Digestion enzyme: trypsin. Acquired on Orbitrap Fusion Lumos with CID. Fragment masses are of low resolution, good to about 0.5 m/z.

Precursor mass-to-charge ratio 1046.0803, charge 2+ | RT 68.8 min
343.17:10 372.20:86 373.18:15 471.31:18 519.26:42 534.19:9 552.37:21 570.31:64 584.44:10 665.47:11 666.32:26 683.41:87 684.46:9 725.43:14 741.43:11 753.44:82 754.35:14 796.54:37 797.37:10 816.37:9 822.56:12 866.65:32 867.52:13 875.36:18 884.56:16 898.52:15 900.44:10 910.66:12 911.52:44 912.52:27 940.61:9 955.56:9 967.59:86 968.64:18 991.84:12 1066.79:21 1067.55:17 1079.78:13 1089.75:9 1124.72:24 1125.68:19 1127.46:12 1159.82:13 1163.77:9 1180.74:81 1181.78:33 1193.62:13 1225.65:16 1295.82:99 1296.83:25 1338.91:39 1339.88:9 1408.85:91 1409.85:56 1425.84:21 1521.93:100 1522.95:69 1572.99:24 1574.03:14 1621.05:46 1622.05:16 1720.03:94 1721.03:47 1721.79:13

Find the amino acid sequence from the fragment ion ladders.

At charge 2+, a precursor m/z of 1046.0803 gives a neutral mass of 2090.146 Da.

Series: y; read from: C-terminus; start: water plus a proton (19.018):
y(n) 372.20: +353.18 = a stretch that the mass alone does not identify
y(n) 519.26: +147.06 = F
y(n) 666.32: +147.06 = F
y(n) 753.44: +87.12 = S
y(n) 866.65: +113.21 = L/I
y(n) 967.59: +100.94 = T
y(n) 1066.79: +99.20 = V
y(n) 1180.74: +113.95 = N
y(n) 1295.82: +115.08 = D
y(n) 1408.85: +113.03 = L/I
y(n) 1521.93: +113.08 = L/I
y(n) 1621.05: +99.12 = V
From the last y ion to the intact peptide (MH+): 470.10 = a stretch that the mass alone does not identify

b series, read from the N-terminus, beginning at a proton (1.007):
b(n) 343.17: +342.16 = perhaps R + W (order unknown)
b(n) 471.31: +128.14 = K/Q
b(n) 570.31: +99.00 = V
b(n) 683.41: +113.10 = L/I
b(n) 796.54: +113.13 = L/I
b(n) 911.52: +114.98 = D
b(n) 1124.72: +213.20 = perhaps G + R, or N + V (order unknown)
b(n) 1225.65: +100.93 = T
b(n) 1338.91: +113.26 = L/I
b(n) 1425.84: +86.93 = S
b(n) 1572.99: +147.15 = F
b(n) 1720.03: +147.04 = F
MH+ - H2O - last b ion: 353.11 = a stretch that the mass alone does not identify

Combined: (342.16 Da)(K/Q)VLLDNVTLSFF(353.18 Da). These steps give only the mass of each gap. L = Leu or Ile.

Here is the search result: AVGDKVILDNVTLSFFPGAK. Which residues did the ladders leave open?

- AVGD: calculated 342.154, observed 342.16
- PGAK: calculated 353.206, observed 353.18
Calculated mass 2090.141 Da; observed 2090.146 Da.

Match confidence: 0.99
Explained peaks:
1521.93	y14
1295.82	y12
1720.03	b16
1408.85	y13
683.41	b7
967.59	y9
372.20	y4
753.44	y7
1180.74	y11
1522.95	y14 iso1
570.31	b6
1409.85	y13 iso1
1721.03	b16 iso1
1621.05	y15
911.52	b9
519.26	y5
1338.91	b13
796.54	b8
1181.78	y11 iso1
866.65	y8
912.52	b9 iso1
666.32	y6
1296.83	y12 iso1
1572.99	b15
1124.72	b11
1425.84	b14
1066.79	y10
552.37	b6-H2O
1125.68	b11 iso1
875.36	y16++
471.31	b5
968.64	y9 iso1
1622.05	y15 iso1
1225.65	b12
373.18	y4 iso1
754.35	y7 iso1
1574.03	b15 iso1
867.52	y8 iso1
665.47	b7-H2O
797.37	b8 iso1
343.17	b4
534.19	y10++
684.46	b7 iso1
1163.77	y11-NH3
1339.88	b13 iso1